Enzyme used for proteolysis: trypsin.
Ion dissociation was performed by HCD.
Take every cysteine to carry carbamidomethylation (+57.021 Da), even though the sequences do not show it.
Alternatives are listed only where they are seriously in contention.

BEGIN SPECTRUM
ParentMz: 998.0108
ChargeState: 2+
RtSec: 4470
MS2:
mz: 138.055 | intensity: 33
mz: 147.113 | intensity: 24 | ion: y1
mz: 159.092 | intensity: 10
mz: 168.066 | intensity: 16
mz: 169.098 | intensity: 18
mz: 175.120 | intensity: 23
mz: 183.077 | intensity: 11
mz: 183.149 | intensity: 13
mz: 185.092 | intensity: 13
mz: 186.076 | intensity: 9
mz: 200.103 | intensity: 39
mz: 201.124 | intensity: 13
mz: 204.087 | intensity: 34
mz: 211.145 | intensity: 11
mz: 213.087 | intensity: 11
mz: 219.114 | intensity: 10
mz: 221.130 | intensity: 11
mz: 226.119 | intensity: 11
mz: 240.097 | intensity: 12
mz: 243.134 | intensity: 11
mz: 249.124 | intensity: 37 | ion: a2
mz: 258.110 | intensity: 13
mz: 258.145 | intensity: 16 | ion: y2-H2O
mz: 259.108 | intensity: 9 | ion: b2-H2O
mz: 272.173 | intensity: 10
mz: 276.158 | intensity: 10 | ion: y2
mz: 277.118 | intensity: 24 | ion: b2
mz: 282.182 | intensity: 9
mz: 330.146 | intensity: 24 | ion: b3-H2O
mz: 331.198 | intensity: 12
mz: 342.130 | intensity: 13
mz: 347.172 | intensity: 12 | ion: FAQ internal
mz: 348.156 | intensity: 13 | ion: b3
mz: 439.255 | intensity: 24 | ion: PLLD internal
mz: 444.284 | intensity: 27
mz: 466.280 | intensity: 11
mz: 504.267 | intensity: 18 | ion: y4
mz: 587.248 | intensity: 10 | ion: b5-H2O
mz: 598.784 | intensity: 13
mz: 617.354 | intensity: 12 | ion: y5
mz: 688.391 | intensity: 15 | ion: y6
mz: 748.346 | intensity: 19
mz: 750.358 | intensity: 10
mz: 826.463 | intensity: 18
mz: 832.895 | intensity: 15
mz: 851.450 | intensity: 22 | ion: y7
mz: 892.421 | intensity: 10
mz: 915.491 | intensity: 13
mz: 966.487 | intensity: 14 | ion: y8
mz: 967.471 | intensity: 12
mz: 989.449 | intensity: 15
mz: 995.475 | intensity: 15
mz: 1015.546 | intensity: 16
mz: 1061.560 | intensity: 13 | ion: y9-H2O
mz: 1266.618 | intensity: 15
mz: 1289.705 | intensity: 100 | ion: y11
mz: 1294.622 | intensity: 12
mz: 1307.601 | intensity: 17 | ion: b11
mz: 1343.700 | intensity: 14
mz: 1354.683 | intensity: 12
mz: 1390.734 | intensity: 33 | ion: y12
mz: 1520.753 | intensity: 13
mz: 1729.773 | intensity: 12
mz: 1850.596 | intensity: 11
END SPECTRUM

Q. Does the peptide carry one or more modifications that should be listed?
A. Nope.

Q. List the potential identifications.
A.
#1 EFAQETPLLDYALEVEK: high

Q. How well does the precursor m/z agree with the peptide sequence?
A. Taking 998.0015 as the calculated m/z, the error equals +9.3 ppm.

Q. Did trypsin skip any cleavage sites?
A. None present.

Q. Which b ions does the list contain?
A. b2, b3 and b11.

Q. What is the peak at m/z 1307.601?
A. m/z 1307.601 = b11; the first 11 residues (EFAQETPLLDY), charge 1+.